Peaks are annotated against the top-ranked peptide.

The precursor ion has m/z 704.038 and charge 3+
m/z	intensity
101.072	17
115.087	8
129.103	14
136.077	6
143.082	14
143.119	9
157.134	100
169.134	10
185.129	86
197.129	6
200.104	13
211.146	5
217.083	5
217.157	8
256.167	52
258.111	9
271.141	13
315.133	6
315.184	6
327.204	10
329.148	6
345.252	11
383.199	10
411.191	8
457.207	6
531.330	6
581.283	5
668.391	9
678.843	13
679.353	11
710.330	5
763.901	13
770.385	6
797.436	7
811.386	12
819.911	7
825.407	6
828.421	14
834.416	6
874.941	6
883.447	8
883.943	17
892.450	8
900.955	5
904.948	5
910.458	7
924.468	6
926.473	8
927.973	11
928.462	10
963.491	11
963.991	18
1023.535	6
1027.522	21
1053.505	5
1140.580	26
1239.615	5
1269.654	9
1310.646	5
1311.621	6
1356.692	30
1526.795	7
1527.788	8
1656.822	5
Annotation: y2 (217.157) | y3 (345.252) | y4 (531.330) | y5 (668.391) | y6 (797.436) | y7 (926.473) | y8 (1027.522) | y10 (1269.654) | y11 (1356.692) | y11²⁺ (678.843) | y13 (1526.795) | y13²⁺ (763.901) | y14²⁺ (828.421) | y15²⁺ (892.450) | y16²⁺ (927.973) | y17²⁺ (963.491) | b2 (185.129) | b3 (256.167) | b4 (327.204) | y14-NH3²⁺ (819.911) | y15-H2O²⁺ (883.447) | y15-NH3²⁺ (883.943) | a2 (157.134) | int(AA-CO) (115.087) | int(AA) (143.082) | int(AQ) (200.104) | int(SE) (217.083) | int(QE) (258.111) | int(AAQ) (271.141) | int(QEG) (315.133) | int(WK) (315.184) | int(AQE) (329.148) | int(EHWK) (581.283) | Imm-Q (101.072) | y17²⁺ 13C (963.991) | y13 13C (1527.788)
Best hit: ALAAQEGISELTEEHWKVV
Probability correct: 99%
Modified residues: none; Formula: C94H148N24O31; Monoisotopic mass: 2109.0742 Da; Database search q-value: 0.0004; Specificity: one end was not made by the enzyme; Stretches of unproven order: A1-L2, G7-I8, E10-L11

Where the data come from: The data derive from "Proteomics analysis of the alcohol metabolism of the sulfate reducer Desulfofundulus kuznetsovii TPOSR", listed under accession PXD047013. Taxon: Desulfofundulus sp. TPOSR. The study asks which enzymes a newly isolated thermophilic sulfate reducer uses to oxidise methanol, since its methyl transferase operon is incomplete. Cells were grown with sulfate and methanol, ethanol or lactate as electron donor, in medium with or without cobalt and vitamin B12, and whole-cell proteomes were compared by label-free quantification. Sample details: strain: TPOSR (DSM 110707); genome: GCF_011393055.1; material: cells; time: mid-exponential phase. Cleaved with trypsin. MS instrument: Orbitrap Exploris 480 | fragmentation: HCD.